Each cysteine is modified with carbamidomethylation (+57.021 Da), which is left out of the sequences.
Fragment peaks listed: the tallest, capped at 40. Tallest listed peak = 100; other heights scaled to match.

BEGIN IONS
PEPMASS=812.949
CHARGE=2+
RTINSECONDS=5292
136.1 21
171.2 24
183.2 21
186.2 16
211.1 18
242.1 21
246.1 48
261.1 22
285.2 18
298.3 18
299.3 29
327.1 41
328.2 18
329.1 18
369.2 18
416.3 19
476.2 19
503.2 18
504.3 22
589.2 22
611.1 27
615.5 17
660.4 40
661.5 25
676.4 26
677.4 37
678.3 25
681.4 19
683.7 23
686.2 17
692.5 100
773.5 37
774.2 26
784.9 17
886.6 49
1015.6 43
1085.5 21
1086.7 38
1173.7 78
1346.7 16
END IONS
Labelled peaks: 246.1 (y2 +AR), 476.2 (y4 +DD), 589.2 (y5 +L), 660.4 (y6 +A), 773.5 (y7 +I), 886.6 (y8 +L), 1015.6 (y9 +E), 1086.7 (y10 +A), 1173.7 (y11 +S), 692.5 (y13++ +PL), 784.9 (y15++ +LA), 171.2 (b2 +GL), 242.1 (b3 +A), 683.7 (y13-H2O++)
What it could be:
1. GLAPLSAELIALDDAR (prob. 99%)
Modifications: none
Share of listed intensity explained: 49%
Bonds covered: 12 of 15
Protein match: Serine--tRNA ligase (serS, A9VY49)
Taxon: Methylorubrum extorquens
Measured neutral mass: 1623.883 Da
Residues whose order the peaks leave open: P4-L5, A15-R16

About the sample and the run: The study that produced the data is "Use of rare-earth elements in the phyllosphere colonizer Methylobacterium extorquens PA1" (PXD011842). Sample origin: Methylorubrum extorquens PA1. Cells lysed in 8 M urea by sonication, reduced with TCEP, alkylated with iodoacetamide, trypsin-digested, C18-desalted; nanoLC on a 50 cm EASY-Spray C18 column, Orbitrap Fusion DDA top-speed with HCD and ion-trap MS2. Experimental condition: strain: PA1; material: bacterial cells. Enzyme used for proteolysis: trypsin. How were the spectra acquired? On Orbitrap Fusion, using HCD. Fragment masses are of low resolution, good to about 0.5 m/z.